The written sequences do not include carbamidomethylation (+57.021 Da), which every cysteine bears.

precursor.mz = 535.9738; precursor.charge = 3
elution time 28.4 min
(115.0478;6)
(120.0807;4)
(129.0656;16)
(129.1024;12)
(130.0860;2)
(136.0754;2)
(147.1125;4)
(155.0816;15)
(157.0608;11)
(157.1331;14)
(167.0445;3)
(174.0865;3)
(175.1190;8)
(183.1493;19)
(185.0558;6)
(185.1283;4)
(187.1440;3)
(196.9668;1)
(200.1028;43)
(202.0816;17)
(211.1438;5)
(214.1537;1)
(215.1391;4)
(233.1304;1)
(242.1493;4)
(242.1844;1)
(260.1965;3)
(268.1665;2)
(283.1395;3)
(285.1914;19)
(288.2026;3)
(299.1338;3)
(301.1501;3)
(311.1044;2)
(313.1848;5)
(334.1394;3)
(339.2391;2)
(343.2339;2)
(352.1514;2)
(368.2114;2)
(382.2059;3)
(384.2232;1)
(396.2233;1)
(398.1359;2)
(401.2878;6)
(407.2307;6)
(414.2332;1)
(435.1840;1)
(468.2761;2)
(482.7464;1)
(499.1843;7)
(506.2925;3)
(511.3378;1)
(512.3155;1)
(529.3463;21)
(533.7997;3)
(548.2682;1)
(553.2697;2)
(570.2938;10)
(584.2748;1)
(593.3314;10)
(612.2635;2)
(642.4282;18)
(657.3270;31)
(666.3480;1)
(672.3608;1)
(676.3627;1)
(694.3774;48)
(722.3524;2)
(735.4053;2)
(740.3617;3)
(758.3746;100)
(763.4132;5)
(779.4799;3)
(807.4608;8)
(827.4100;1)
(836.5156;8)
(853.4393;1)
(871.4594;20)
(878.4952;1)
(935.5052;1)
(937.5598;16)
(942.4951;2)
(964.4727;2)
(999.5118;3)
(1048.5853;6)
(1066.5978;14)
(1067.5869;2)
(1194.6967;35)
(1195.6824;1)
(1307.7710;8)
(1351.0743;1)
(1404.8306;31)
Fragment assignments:
a2 174.0865
y1 175.1190
b2-NH3 185.0558
b2 202.0816
y2 288.2026
b3 299.1338
internal PIK 339.2391
y3 401.2878
b9(2+) 482.7464
y4-H2O 511.3378
y4-NH3 512.3155
y4 529.3463
y9(2+) 533.7997
y5 642.4282
y6 779.4799
b8 827.4100
y7 836.5156
y8 937.5598
b9 964.4727
y9-H2O 1048.5853
y9 1066.5978
y10 1194.6967
y11 1307.7710
y12 1404.8306
Rank 1: SNPIKETGHIQILR
Confidence in the match: 99%
Modified residues: none; Molecular formula: C70H120N22O21; Theoretical neutral mass: 1604.8998 Da; Matched intensity: 29%; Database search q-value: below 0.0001; Stretches of unproven order: S1-N2

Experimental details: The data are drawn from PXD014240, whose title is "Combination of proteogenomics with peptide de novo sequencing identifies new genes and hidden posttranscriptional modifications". Organism(s): Sordaria macrospora. Recorded for this sample: strain: R19027 (wild type); genotype: wild type; genome: PRJNA391581; material: mycelium; time: 7 days; medium: BMM liquid medium; method: trypsin digestion, pH 8. The peptides result from digestion with trypsin.